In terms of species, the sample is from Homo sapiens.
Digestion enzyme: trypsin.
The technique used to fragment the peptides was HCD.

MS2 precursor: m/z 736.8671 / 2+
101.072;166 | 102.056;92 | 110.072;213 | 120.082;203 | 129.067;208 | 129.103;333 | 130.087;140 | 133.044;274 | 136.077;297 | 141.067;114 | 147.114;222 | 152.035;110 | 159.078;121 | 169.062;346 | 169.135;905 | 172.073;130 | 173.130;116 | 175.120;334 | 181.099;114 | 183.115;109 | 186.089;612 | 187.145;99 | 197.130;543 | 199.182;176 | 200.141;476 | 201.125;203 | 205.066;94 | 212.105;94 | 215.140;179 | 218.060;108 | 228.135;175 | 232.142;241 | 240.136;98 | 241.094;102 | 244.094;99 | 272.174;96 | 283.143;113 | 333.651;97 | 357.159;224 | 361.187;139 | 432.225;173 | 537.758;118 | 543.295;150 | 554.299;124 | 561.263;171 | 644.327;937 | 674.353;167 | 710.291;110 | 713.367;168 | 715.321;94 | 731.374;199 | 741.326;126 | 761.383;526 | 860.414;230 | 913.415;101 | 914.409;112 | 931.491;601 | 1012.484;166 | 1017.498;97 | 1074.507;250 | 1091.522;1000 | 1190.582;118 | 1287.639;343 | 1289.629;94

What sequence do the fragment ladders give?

The precursor is at m/z 736.8671, its charge is 2+, and its neutral mass is 1471.720 Da.

The y series is read from the C-terminus and starts from water plus a proton (19.018):
y1 175.120: +156.102 = R
y2 232.142: +57.022 = G
y3 361.187: +129.045 = E
y4 432.225: +71.038 = A
y5 561.263: +129.038 = a mass that would fit E
y6 674.353: +113.090 = L/I
y7 761.383: +87.030 = S
y9 931.491: +170.108 = possibly A + V, or G + L/I (order not shown)
y10 1091.522: +160.031 = C(+57.02)
y11 1190.582: +99.060 = V
y12 1287.639: +97.057 = P
Last y ion to MH+: 185.09 = possibly A + N, or G + Q (order not shown)

b series from the N-terminal end, starting value H+ (1.007):
b2 186.089: +185.082 = possibly A + N, or G + Q (order not shown)
b3 283.143: +97.054 = P

That gives [185.082 Da]PVC(cam)[170.108 Da]SL[129.038 Da]AEGR; these steps do not settle the rest. I and L are not distinguished.

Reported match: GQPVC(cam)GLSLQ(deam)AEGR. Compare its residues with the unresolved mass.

185.082 = GQ (calculated 185.080)
170.108 = GL (calculated 170.106)
129.038 = Q(deam) (calculated 129.043)
Peptide mass: 1471.709 Da (calculated).

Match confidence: 99%
What each peak is: {"y1": 175.120, "y2": 232.142, "y3": 361.187, "y4": 432.225, "y5": 561.263, "y6": 674.353, "y7": 761.383, "y9": 931.491, "y10": 1091.522, "y11": 1190.582, "y12": 1287.639, "y12++": 644.327, "b2": 186.089, "b3": 283.143, "y10-NH3": 1074.507, "y10-NH3++": 537.758, "b2-NH3": 169.062, "int PV-CO": 169.135, "int LS-CO": 173.130, "int LS-H2O": 183.115, "int PV": 197.130, "int LS": 201.125, "int C(cam)G": 218.060, "int PVC(cam)": 357.159, "immonium Q": 101.072, "immonium E": 102.056, "immonium C(cam)": 133.044}